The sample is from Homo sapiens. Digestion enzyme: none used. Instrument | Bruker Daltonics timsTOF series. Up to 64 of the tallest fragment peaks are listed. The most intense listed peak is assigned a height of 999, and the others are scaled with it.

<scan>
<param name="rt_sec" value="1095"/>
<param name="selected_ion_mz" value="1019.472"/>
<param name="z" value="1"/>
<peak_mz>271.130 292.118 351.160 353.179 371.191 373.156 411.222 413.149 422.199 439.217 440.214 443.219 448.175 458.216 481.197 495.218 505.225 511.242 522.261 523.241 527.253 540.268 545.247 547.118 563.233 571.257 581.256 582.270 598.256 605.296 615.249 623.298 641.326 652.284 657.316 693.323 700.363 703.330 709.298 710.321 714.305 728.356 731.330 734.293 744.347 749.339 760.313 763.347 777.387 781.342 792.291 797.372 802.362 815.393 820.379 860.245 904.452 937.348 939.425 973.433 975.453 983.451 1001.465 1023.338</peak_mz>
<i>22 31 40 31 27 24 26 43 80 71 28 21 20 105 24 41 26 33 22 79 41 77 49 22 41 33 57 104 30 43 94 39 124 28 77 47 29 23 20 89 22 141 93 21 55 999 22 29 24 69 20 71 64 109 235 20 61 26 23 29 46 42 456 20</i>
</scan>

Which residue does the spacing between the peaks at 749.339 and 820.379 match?
Peak-to-peak difference 71.040; matches alanine (A), residue mass 71.037.

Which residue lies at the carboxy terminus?
Tryptophan, i.e. W.

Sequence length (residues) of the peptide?
It has 10 residues.

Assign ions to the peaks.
[(292.118, "y2"), (581.256, "y5"), (652.284, "y6"), (749.339, "y7"), (820.379, "y8"), (271.130, "b3"), (439.217, "b5"), (540.268, "b6"), (641.326, "b7"), (728.356, "b8"), (815.393, "b9"), (563.233, "y5-18"), (731.330, "y7-18"), (802.362, "y8-18"), (422.199, "b5-17"), (522.261, "b6-18"), (523.241, "b6-17"), (623.298, "b7-18"), (710.321, "b8-18"), (797.372, "b9-18"), (700.363, "a8"), (1001.465, "precursor-18"), (371.191, "int(PATT)"), (458.216, "int(PATTS)"), (545.247, "int(PATTSS)"), (440.214, "b5 isotope")]

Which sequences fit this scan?
QAAPATTSSW [0.99]
Likely co-fragmented peptide: DQKADVSAW (1+, m/z 1019.47): b4 443.219, b6 657.316, b7 744.347, y8 904.452